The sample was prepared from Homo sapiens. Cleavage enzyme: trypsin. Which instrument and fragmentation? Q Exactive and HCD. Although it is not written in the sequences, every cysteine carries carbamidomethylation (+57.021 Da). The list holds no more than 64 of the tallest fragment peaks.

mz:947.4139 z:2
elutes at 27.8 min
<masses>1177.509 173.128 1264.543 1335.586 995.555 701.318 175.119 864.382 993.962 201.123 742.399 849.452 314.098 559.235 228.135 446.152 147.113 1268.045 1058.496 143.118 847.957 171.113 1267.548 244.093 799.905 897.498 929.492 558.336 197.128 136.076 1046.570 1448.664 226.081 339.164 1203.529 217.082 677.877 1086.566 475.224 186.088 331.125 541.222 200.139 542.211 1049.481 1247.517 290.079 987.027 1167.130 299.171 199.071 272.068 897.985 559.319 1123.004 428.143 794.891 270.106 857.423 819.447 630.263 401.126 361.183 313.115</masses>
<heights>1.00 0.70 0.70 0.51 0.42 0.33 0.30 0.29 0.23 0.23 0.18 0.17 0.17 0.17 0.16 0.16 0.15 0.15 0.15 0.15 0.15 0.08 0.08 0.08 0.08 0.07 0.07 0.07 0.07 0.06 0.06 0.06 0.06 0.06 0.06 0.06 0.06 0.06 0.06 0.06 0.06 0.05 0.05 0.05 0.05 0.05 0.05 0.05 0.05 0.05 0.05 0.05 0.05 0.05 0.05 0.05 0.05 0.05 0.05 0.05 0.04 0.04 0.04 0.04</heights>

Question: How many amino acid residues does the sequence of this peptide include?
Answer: Its length is 17 residues.

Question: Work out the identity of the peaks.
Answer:
mz,ion
175.119,y_1
361.183,y_3
475.224,y_4
701.318,y_6
864.382,y_7
1177.509,y_10
1264.543,y_11
1335.586,y_12
1448.664,y_13
446.152,b_4
559.235,b_5
1247.517,y_11-NH3
314.098,b_3-H2O
428.143,b_4-H2O
541.222,b_5-H2O
542.211,b_5-NH3
199.071,int(SE-H2O)
200.139,int(NL-CO)
217.082,int(SE)
226.081,int(EN-H2O)
228.135,int(NL)
244.093,int(EN)
299.171,int(NLA)
313.115,int(SEN-H2O)
331.125,int(SEN)
136.076,imm. Y

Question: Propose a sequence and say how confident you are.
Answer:
#1 DSENLASPSEYPENGER (very high)

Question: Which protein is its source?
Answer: Nuclear pore complex protein Nup98-Nup96 (NUP98, P52948), residues 617 to 633.